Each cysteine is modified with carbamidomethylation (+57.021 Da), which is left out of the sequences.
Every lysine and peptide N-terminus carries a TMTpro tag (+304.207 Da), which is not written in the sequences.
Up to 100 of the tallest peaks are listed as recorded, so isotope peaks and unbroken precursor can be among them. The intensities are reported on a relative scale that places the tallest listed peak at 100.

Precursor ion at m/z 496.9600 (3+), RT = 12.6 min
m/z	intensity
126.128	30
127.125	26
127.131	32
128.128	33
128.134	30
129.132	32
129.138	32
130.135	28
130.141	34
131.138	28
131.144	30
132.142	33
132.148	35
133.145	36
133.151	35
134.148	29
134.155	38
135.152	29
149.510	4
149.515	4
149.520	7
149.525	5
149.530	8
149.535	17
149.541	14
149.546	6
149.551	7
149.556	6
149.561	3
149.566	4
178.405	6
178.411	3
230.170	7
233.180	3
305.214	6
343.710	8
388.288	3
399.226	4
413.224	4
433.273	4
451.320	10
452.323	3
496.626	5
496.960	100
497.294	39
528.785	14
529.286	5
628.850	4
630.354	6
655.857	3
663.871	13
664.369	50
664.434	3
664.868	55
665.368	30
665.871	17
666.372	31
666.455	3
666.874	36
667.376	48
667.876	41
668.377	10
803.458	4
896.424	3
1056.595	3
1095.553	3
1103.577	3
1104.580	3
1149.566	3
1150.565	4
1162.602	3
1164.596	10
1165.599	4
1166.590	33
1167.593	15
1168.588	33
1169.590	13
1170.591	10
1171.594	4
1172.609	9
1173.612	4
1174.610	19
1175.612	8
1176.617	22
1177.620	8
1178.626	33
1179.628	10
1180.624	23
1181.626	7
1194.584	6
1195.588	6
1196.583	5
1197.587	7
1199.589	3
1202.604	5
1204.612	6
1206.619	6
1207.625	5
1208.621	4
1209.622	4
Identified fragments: 451.320 is y1 +K | 664.434 is y4 +AAA | 1056.595 is y8 | 433.273 is b1 +Q | 399.226 is y5-H2O 2+ | 496.960 is p 3+ | 305.214 is cleaved tag | 126.128 is reporter ion | 127.125 is reporter ion | 127.131 is reporter ion | 128.128 is reporter ion | 128.134 is reporter ion | 129.132 is reporter ion | 129.138 is reporter ion | 130.135 is reporter ion | 130.141 is reporter ion | 131.138 is reporter ion | 131.144 is reporter ion | 132.142 is reporter ion | 132.148 is reporter ion | 133.145 is reporter ion | 133.151 is reporter ion | 134.148 is reporter ion | 134.155 is reporter ion | 135.152 is reporter ion | 452.323 is y1 13C | 497.294 is p 3+ 13C
Candidates:
* QAGLEAAAK with a sodium ion in place of a proton (+21.982 Da) (unlocalised), probability 40%
* something else, probability 60%
Precursor neutral mass: 1487.858 Da

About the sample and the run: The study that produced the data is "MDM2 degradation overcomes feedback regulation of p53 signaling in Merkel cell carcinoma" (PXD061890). Source organism: Homo sapiens. Proteins were cut into peptides with trypsin. Spectra were recorded on Orbitrap Fusion Lumos using HCD fragmentation.